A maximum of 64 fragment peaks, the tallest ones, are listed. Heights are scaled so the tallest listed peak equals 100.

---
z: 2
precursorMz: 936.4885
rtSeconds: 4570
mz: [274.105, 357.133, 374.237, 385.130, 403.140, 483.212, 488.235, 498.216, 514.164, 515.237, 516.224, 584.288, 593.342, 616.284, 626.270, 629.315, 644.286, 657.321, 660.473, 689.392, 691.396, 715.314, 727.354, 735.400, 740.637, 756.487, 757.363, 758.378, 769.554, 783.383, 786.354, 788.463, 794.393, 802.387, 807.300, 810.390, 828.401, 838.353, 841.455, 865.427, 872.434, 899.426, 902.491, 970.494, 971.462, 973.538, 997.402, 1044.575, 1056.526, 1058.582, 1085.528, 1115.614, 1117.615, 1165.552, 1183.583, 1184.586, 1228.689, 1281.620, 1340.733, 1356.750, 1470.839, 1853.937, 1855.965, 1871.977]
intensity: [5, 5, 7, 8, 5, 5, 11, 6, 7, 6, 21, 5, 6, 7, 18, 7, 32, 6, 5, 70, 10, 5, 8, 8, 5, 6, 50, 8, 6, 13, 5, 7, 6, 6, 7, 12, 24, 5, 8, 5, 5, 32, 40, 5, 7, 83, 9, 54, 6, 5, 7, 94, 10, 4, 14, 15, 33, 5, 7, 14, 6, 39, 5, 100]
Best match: TGDEIQIAAANVPAFVAGK - 99%
Molecular formula: C83H134N22O27 | Precursor mass error: -8.8 ppm | Share of listed intensity explained: 72% | Backbone bonds with an ion: 11 of 18 | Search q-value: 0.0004 | Precursor neutral mass: 1870.962 Da | Order not fixed by the main ion series: T1-D3, P13-F15, V16-K19
Matched peaks: 274.105 b3, 374.237 y4, 385.130 b4-H2O, 403.140 b4, 498.216 b5-H2O, 516.224 b5, 616.284 a6, 626.270 b6-H2O, 644.286 b6, 689.392 y7, 757.363 b7, 788.463 y8, 810.390 b8-H2O, 828.401 b8, 899.426 b9, 902.491 y9, 973.538 y10, 1044.575 y11, 1115.614 y12, 1183.583 b12, 1184.586 b12 M+1, 1228.689 y13, 1356.750 y14, 1871.977 precursor

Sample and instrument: Proteolysis was carried out with trypsin. Mass spectrometer: timsTOF Pro.